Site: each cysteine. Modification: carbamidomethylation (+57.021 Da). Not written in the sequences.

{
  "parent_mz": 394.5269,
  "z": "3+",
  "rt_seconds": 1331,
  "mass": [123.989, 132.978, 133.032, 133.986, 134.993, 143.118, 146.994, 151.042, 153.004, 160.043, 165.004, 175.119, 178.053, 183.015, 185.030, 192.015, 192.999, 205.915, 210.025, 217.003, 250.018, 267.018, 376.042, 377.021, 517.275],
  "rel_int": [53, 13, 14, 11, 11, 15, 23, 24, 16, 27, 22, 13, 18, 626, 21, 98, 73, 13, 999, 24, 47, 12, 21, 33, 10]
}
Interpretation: ENANHVDLNR [0.60]
Measured neutral mass: 1180.559 Da
What each peak is: 175.119 = y1 +R; 517.275 = y4 +DLN

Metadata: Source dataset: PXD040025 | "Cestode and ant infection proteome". This one is from Temnothorax nylanderi. The protease here was trypsin. Peptides were fragmented with HCD and the spectra were recorded on Q Exactive HF.